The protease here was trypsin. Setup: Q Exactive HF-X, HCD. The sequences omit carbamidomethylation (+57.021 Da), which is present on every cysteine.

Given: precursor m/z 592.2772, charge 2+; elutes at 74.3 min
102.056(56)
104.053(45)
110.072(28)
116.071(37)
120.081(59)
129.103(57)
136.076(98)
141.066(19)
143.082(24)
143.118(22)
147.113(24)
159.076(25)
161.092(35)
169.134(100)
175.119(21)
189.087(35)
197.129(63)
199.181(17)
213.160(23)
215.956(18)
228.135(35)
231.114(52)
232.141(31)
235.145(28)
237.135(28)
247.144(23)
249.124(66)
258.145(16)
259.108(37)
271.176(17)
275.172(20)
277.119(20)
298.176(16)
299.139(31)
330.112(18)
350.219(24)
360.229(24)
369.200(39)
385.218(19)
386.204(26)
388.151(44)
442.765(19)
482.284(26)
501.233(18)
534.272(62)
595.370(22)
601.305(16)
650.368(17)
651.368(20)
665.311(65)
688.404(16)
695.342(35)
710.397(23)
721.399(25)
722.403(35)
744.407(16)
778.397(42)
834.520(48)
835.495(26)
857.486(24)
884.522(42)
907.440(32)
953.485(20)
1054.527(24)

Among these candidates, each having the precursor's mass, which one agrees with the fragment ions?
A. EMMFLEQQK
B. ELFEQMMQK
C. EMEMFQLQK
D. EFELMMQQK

Best fit: D
Matched b and y fragment ions: 2 for A, 3 for B, 2 for C and 7 for D.

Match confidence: confident, 99%
Ions assigned:
  102.056 a1
  104.053 imm(M)
  120.081 imm(F)
  129.103 y1-H2O
  147.113 y1
  249.124 a2
  258.145 y2-NH3
  259.108 b2-H2O
  275.172 y2
  277.119 b2
  385.218 y3-H2O
  386.204 y3-NH3
  388.151 b3-H2O
  501.233 b4-H2O
  534.272 y4
  665.311 y5
  778.397 y6
  907.440 y7
Probable co-eluting peptide: STPVTSFTNEDLLHGR (3+, m/z 591.96): y1 175.119, b2 189.087, y2 232.141, y3 369.200, y4 482.284, y5 595.370, y6 710.397, y8 953.485, y9 1054.527